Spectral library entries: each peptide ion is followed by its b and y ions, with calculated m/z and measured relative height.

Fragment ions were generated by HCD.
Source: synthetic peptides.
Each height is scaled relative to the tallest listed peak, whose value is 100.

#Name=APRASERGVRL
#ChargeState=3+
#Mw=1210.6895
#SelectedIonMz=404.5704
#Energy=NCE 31
#peak_mz;height [%];label
132.102;29.4;y1
169.097;22.3;b2
288.203;17.2;y2
300.701;77.3;y5 2+
325.198;28.0;b3
384.709;69.0;b7 2+
387.271;21.3;y3
413.220;51.9;b8 2+
444.257;100.0;y8 2+
444.293;84.9;y4
462.754;49.2;b9 2+
483.267;49.0;b5
612.310;75.1;b6
END

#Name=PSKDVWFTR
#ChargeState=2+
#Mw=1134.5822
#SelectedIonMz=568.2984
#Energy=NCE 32
#peak_mz;height [%];label
175.119;13.1;y1
185.092;19.5;b2
276.167;7.3;y2
313.187;10.0;b3
423.235;18.3;y3
428.214;17.2;b4
476.256;35.2;y7 2+
519.772;33.5;y8 2+
527.282;8.6;b5
609.314;59.2;y4
708.383;58.3;y5
713.362;2.6;b6
823.410;100.0;y6
860.430;1.4;b7
951.505;37.0;y7
961.478;1.7;b8
1038.537;64.3;y8
END

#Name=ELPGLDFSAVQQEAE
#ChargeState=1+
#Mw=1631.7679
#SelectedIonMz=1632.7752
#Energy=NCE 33
#peak_mz;height [%];label
148.060;30.1;y1
219.098;29.9;y2
243.134;24.5;b2
397.208;28.7;b4
476.199;51.2;y4
510.292;31.6;b5
604.257;30.9;y5
625.319;26.9;b6
772.388;54.0;b7
859.420;38.3;b8
930.457;100.0;b9
1029.525;74.8;b10
1157.584;16.8;b11
1390.649;63.8;y13
END

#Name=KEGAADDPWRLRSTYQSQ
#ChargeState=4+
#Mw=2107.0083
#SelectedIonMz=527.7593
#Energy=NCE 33
#peak_mz;height [%];label
147.076;100.0;y1
229.124;3.7;b5 2+
234.108;26.0;y2
258.145;6.7;b2
315.166;4.3;b3
344.151;1.8;b7 2+
380.204;1.0;y9 3+
386.203;4.4;b4
491.751;1.3;y8 2+
528.602;5.4;b14 3+
572.267;12.1;b6
582.957;26.2;b15 3+
620.309;11.5;b11 2+
625.643;36.5;b16 3+
654.654;27.7;b17 3+
662.841;2.1;y10 2+
687.294;38.3;b7
711.368;4.8;y11 2+
873.932;9.4;b15 2+
925.943;2.1;y16 2+
937.961;1.8;b16 2+
END

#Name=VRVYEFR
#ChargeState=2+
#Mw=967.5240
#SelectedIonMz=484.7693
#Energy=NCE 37
#peak_mz;height [%];label
175.119;47.2;y1
256.177;19.0;b2
322.187;100.0;y2
324.179;0.9;b5 2+
355.245;6.9;b3
435.235;7.6;y6 2+
451.230;9.4;y3
518.309;21.2;b4
614.293;37.6;y4
647.351;75.0;b5
713.362;63.8;y5
794.420;8.1;b6
END

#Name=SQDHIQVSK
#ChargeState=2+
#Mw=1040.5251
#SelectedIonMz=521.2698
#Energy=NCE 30
#peak_mz;height [%];label
147.113;55.8;y1
216.098;59.5;b2
234.145;85.3;y2
331.125;17.2;b3
333.213;20.1;y3
355.167;14.1;b6 2+
356.211;21.0;y6 2+
404.701;3.1;b7 2+
413.725;63.7;y7 2+
448.217;3.7;b8 2+
461.272;33.7;y4
468.184;39.7;b4
477.754;5.5;y8 2+
574.356;33.3;y5
581.268;35.2;b5
709.326;75.3;b6
711.415;48.2;y6
808.395;54.2;b7
826.442;100.0;y7
895.427;21.9;b8
END

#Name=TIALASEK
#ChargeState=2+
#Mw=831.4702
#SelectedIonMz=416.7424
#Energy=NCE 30
#peak_mz;height [%];label
147.113;10.0;y1
215.139;20.5;b2
276.155;4.9;y2
286.176;4.4;b3
363.187;11.5;y3
434.225;13.3;y4
547.309;12.1;y5
618.346;100.0;y6
731.430;3.4;y7
END

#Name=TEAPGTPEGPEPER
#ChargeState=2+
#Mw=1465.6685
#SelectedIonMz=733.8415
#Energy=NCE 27
#peak_mz;height [%];label
175.119;1.7;y1
231.098;26.4;b2
302.135;15.4;b3
399.187;1.1;b4
401.214;6.0;y3
455.717;4.7;y8 2+
456.209;2.6;b5
506.241;2.3;y9 2+
557.257;10.0;b6
583.278;100.0;y11 2+
618.796;44.7;y12 2+
627.310;3.2;y5
684.331;7.7;y6
783.352;0.8;b8
813.374;1.9;y7
910.427;47.5;y8
1011.474;3.0;y9
1066.469;0.7;b11
1068.496;5.4;y10
1165.548;25.6;y11
1236.585;5.1;y12
END